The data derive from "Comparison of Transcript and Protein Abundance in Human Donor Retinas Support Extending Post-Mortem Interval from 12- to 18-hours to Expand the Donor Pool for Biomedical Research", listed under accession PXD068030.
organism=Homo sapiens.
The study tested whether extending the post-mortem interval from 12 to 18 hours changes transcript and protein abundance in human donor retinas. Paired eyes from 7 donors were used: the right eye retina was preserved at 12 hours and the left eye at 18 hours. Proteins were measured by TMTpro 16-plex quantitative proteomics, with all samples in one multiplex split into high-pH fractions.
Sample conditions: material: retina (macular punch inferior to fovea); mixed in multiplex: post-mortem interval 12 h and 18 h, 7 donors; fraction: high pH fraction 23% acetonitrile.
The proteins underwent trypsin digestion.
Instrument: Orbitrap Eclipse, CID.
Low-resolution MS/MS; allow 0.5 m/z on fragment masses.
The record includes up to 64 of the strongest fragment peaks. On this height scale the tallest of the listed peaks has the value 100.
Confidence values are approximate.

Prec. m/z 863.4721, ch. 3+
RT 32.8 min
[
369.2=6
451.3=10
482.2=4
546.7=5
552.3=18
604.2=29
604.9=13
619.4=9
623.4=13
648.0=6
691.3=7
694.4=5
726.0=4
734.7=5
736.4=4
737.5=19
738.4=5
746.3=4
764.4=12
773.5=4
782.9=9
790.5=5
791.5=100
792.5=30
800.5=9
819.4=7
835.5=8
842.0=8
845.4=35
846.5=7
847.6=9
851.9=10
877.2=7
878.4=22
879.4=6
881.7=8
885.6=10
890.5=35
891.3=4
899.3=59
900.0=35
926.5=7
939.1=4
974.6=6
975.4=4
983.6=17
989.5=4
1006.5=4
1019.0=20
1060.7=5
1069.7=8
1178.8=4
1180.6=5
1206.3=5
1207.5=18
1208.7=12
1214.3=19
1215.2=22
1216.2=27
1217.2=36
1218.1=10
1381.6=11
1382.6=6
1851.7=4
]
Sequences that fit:
  [TMTpro]-K[TMTpro]PEEDSSSNQSPAATK[TMTpro] (prob. 99%)
Elemental formula: C91[13C]21H185N23[15N]6O39 | Monoisotopic mass: 2587.3911 Da | Mass error: +1.3 ppm | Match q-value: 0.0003 | From protein: Reticulon-1 (RTN1, Q16799) | Organism: Homo sapiens | Observed mass: 2587.394 Da | Residues the ladder does not order: P2-E3, D5-S8, Q10-S11
Peak labels: 369.2 -> b1^2; 451.3 -> y1; 482.2 -> b3^2; 546.7 -> b4^2; 552.3 -> y2; 604.2 -> y9^2 or b5^2; 623.4 -> y3; 694.4 -> y4; 726.0 -> b8-H2O^2; 734.7 -> b8^2; 737.5 -> b1; 738.4 -> b1 M+1; 773.5 -> y5-H2O; 782.9 -> b9-H2O^2; 791.5 -> y5; 792.5 -> y5 M+1; 878.4 -> y6 or y14^2; 890.5 -> b11-H2O^2; 899.3 -> b11^2; 926.5 -> y15^2; 939.1 -> b12-H2O^2; 974.6 -> b13-H2O^2; 983.6 -> b13^2; 989.5 -> y7-NH3; 1006.5 -> y7; 1019.0 -> b14^2; 1060.7 -> b15-H2O^2; 1069.7 -> b15^2; 1207.5 -> y9 or b5; 1381.6 -> y11 or b7; 1851.7 -> y15